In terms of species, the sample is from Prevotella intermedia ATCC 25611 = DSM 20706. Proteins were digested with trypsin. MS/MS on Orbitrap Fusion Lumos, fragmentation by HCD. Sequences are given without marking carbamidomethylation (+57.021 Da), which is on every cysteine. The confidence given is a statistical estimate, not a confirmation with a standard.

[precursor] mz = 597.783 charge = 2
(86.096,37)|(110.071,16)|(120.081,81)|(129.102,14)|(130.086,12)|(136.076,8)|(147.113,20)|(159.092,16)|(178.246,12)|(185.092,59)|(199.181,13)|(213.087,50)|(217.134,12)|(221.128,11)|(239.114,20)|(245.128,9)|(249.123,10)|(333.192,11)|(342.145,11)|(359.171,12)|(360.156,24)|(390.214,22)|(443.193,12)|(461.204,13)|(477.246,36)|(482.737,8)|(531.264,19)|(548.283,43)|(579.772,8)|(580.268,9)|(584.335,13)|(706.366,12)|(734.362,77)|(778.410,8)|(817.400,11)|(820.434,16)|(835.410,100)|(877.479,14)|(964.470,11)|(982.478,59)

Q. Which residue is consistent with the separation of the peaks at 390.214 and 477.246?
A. The gap is 87.032, which matches serine (S), residue mass 87.032.

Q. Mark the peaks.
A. {"y1": 147.11, "y2": 333.19, "y3": 390.21, "y4": 477.25, "y5": 548.28, "y6": 734.36, "y7": 835.41, "y8": 982.48, "b2": 213.09, "b3": 360.16, "b4": 461.20, "y1-H2O": 129.10, "y1-NH3": 130.09, "y6-NH3^2": 359.17, "y7-H2O": 817.40, "y8-H2O": 964.47, "y8-H2O^2": 482.74, "b3-H2O": 342.15, "b4-H2O": 443.19, "a2": 185.09, "int PF-CO": 217.13, "int FT-CO": 221.13, "int PF": 245.13, "int FT": 249.12, "imm. F": 120.08, "imm. W": 159.09}

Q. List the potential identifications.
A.
* DPFTWASGWK, almost certain

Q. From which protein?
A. Orotate phosphoribosyltransferase (pyrE, A0A2G9IHA2), residues 24 to 33.